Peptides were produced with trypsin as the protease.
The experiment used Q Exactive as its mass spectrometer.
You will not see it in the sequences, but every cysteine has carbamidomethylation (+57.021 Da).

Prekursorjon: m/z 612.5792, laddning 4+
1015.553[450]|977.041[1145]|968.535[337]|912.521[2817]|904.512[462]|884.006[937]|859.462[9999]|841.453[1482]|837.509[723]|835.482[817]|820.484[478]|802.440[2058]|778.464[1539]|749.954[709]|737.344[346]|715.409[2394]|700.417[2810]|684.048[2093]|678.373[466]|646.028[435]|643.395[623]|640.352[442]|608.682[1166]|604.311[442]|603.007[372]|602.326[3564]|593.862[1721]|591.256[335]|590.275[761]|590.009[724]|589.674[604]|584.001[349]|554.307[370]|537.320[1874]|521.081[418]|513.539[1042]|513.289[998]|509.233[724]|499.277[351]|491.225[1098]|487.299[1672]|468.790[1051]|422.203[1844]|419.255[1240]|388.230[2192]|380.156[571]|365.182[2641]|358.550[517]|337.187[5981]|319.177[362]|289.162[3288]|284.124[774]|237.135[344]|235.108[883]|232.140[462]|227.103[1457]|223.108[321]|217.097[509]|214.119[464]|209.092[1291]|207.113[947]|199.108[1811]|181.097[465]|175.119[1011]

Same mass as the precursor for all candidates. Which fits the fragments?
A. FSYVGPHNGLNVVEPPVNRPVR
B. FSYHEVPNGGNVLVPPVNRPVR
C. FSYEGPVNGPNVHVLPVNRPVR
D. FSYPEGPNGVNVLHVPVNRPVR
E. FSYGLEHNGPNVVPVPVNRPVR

D, sequence FSYPEGPNGVNVLHVPVNRPVR.

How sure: 99%
Fragment matches: 912.52 = y17 2+, 700.42 = y12 2+, 684.05 = y19 3+, 537.32 = y9 2+, 593.86 = y10 2+, 778.46 = y14 2+, 419.26 = y7 2+, 608.68 = y17 3+, 977.04 = y18 2+, 468.79 = y8 2+, 513.54 = y19 4+ isotope, 175.12 = y1, 513.29 = y19 4+, 207.11 = a2, 884.01 = y16 2+, 235.11 = b2, 835.48 = y15 2+, 284.12 = int(PEG), 590.01 = y16 3+ isotope, 837.51 = y7, 749.95 = y13 2+, 643.40 = y11 2+, 589.67 = y16 3+, 380.16 = b3-H2O, 358.55 = y9 3+, 217.10 = b2-H2O, 820.48 = y7-NH3, 968.54 = y18-NH3 2+